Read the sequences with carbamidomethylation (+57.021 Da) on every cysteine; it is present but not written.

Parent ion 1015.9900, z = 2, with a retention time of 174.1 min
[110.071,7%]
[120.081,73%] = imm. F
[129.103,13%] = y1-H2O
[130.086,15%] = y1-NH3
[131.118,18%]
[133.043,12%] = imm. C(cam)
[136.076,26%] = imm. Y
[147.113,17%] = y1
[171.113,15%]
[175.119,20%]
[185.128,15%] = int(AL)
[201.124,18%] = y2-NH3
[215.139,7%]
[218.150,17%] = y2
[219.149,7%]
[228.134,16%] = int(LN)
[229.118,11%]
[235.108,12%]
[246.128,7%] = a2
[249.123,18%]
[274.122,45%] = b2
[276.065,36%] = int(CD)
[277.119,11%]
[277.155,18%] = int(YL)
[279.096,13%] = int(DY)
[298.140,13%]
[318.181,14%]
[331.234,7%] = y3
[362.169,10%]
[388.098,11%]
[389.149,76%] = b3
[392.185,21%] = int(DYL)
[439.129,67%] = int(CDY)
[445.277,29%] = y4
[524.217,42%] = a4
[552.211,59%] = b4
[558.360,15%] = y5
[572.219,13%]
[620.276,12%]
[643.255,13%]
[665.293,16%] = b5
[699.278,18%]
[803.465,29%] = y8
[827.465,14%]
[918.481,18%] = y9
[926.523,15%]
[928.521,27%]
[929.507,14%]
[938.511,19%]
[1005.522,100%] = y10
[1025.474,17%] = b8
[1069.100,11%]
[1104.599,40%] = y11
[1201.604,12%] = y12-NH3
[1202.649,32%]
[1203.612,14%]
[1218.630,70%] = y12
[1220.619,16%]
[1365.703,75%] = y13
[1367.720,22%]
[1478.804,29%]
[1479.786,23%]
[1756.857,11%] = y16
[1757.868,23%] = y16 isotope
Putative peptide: ICDYLFNVSDSSALNLAK selected as M+1
Confidence in the match: 0.90
PTMs: only the fixed ones
Backbone bonds with an ion: 14 of 17
Species: Homo sapiens
Neutral mass: 2029.965 Da (M+1 peak)
Residues the ladder does not order: I1-C2, S11-A13

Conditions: Species: Homo sapiens. Sample details: material: formalin-fixed paraffin-embedded tumor tissue; clinical group: diffuse large B-cell lymphoma; mixed: patient tumor and super-SILAC cell line standard; extract: tryptic peptides, strong anion exchange fractionation. Peptides were generated by digestion with trypsin. The spectra were recorded with HCD fragmentation.